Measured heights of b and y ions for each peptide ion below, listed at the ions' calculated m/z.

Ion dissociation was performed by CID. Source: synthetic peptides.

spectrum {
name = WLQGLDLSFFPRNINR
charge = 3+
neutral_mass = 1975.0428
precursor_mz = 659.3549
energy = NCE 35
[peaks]
289.1619,0.01 [y2]
300.1707,0.08 [b2]
385.2250,0.02 [y6^2]
402.2459,0.01 [y3]
428.2292,0.06 [b3]
458.7592,0.03 [y7^2]
485.2507,0.02 [b4]
516.2889,0.01 [y4]
532.2934,0.05 [y8^2]
575.8094,0.10 [y9^2]
598.3348,0.04 [b5]
632.3515,0.15 [y10^2]
689.8649,0.17 [y11^2]
713.3617,0.02 [b6]
730.8879,0.01 [b12^2]
746.4070,0.12 [y12^2]
769.4427,0.01 [y6]
774.9177,0.68 [y13^2]
826.4457,0.01 [b7]
838.9470,1.00 [y14^2]
844.4514,0.01 [b14^2]
895.4890,0.12 [y15^2]
901.4728,0.02 [b15^2]
913.4778,0.01 [b8]
916.5112,0.01 [y7]
1060.5463,0.01 [b9]
1063.5796,0.01 [y8]
1150.6116,0.01 [y9]
1207.6146,0.01 [b10]
}

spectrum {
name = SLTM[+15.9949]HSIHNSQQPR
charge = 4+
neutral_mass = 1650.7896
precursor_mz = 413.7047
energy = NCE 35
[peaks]
136.5895,0.04 [y2^2]
175.1190,0.07 [y1]
200.6188,0.03 [y3^2]
201.1234,0.85 [b2]
264.6481,0.03 [y4^2]
272.1717,1.00 [y2]
293.6363,0.03 [b5^2]
302.1711,0.04 [b3]
308.1641,0.07 [y5^2]
308.4850,0.07 [b8^3]
327.1738,0.01 [y8^3]
337.1523,0.03 [b6^2]
346.4993,0.03 [b9^3]
375.5099,0.20 [b10^3]
393.6944,0.46 [b7^2]
418.1961,0.33 [b11^3]
433.7150,0.04 [y7^2]
449.2065,0.16 [b4]
450.8826,0.17 [y11^3]
460.8824,0.28 [b12^3]
462.2238,0.15 [b8^2]
484.5651,0.41 [y12^3]
490.2570,0.06 [y8^2]
493.2333,0.02 [b13^3]
519.2453,0.10 [b9^2]
528.2889,0.28 [y4]
533.7731,0.14 [y9^2]
562.7613,0.20 [b10^2]
586.2654,0.04 [b5]
602.3025,0.25 [y10^2]
615.3209,0.06 [y5]
626.7906,0.35 [b11^2]
673.2974,0.01 [b6]
675.8202,0.01 [y11^2]
690.8199,0.05 [b12^2]
726.3441,0.01 [y12^2]
729.3638,0.04 [y6]
739.3463,0.01 [b13^2]
786.3815,0.01 [b7]
866.4227,0.01 [y7]
923.4404,0.01 [b8]
979.5068,0.01 [y8]
1124.5153,0.01 [b10]
}

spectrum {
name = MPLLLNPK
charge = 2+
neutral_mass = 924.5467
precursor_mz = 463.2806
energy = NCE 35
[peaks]
147.1128,0.05 [y1]
229.1005,0.05 [b2]
236.1499,0.01 [y4^2]
244.1656,0.17 [y2]
342.1846,0.22 [b3]
349.2340,0.08 [y6^2]
358.2085,0.17 [y3]
397.7604,1.00 [y7^2]
471.2926,0.22 [y4]
568.3527,0.13 [b5]
584.3766,0.28 [y5]
682.3956,0.84 [b6]
697.4607,0.34 [y6]
779.4484,0.13 [b7]
794.5134,0.51 [y7]
}